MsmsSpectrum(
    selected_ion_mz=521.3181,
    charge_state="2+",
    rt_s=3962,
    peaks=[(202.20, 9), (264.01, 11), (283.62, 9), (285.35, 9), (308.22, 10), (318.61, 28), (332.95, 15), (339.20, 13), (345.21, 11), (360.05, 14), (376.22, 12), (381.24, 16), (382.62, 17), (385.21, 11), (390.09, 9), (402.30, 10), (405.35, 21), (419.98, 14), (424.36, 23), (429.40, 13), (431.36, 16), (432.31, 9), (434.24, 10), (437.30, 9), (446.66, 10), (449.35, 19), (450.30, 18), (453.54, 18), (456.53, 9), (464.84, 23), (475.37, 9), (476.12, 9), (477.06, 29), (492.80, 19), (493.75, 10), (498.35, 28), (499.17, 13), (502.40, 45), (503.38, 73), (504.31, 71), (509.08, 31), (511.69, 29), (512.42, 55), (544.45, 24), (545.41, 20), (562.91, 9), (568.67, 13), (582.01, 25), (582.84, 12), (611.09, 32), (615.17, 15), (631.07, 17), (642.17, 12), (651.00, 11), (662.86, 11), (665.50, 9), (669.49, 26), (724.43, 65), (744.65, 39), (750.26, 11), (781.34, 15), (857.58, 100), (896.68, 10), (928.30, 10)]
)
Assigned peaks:
y4 431.36
y5 544.45
y7 744.65
y8 857.58
y8++ 429.40
b5 498.35
b7 724.43
p-H2O++ 512.42
b5 M+1 499.17
Top candidate: LALEALLGNK
Probability correct: 99%
Modified residues: none | Calculated mass: 1040.6230 Da | Error: -1.3 ppm | Bonds covered: 5 of 9 | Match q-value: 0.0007 | Residues the ladder does not order: L1-A2, E4-A5, G8-K10

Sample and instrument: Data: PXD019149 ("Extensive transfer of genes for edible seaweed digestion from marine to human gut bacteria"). This sample is of Bacteroides thetaiotaomicron origin. Bacteroides thetaiotaomicron strain 3731 was grown on seaweed-derived carrageenan or galactose as the sole carbon source, in triplicate. Soluble, secreted and membrane proteomes were enriched and analysed by LC-MS/MS to find proteins used in seaweed polysaccharide degradation. Cleavage enzyme: trypsin. Instrument: LTQ Orbitrap Classic, CID. MS2 resolution: low (0.5 m/z tolerance).